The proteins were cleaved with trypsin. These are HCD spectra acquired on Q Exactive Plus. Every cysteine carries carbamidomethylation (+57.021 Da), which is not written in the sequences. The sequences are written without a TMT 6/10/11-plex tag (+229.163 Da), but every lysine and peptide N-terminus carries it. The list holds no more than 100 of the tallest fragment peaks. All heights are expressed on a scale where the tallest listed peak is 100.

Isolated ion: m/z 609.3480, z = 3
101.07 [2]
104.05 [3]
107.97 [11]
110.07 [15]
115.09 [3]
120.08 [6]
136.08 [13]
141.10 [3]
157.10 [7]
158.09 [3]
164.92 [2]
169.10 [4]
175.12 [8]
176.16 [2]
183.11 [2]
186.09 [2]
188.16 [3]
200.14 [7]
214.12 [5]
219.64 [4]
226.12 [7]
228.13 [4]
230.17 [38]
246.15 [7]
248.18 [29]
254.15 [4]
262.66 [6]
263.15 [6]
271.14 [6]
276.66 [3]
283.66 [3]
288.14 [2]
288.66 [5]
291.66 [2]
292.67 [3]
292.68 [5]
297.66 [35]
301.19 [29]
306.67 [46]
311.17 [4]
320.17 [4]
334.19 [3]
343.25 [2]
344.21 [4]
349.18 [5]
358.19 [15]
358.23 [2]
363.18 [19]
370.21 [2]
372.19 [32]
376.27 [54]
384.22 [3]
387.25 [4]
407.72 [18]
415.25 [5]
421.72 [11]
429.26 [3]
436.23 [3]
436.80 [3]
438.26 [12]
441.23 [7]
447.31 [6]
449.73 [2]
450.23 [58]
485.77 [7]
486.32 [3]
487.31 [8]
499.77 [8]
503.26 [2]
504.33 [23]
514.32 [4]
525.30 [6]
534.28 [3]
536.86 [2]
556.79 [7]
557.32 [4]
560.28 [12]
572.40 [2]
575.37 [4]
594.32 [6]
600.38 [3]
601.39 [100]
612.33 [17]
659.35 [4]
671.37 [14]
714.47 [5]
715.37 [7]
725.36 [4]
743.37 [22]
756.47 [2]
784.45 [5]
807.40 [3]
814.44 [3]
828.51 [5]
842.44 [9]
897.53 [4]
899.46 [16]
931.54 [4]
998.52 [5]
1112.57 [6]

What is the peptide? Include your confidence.
AHSSMVGVNLPQK, 0.99

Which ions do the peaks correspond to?
imm. Q: 101.07
imm. M: 104.05
imm. H: 110.07
VG internal: 157.10
NL-CO internal: 200.14
VN internal: 214.12
b2++: 219.64
PQ internal: 226.12
NL internal: 228.13
intact tag: 230.17
b3-H2O++: 254.15
b3++: 263.15
GVN internal: 271.14
MVG internal: 288.14
y3-NH3++: 292.68
b4-H2O++: 297.66
y3++: 301.19
b4++: 306.67
b5-H2O++: 363.18
VGVN internal: 370.21
b5++: 372.19
y1: 376.27
GVNL internal: 384.22
b6++: 421.72
b2: 438.26
b7-H2O++: 441.23
b7++: 450.23
y2-H2O: 486.32
y2-NH3: 487.31
b8++: 499.77
y2: 504.33
b3: 525.30
b9++: 556.79
b4-H2O: 594.32
y3: 601.39
b4: 612.33
y4: 714.47
a5: 715.37
b5-H2O: 725.36
b5: 743.37
a6: 814.44
y5: 828.51
b6: 842.44
b7: 899.46
b8: 998.52
b9: 1112.57

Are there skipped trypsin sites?
Zero missed sites.

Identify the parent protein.
Phosphoglycerate kinase 1 (Pgk1, P09411), residues 172 to 184.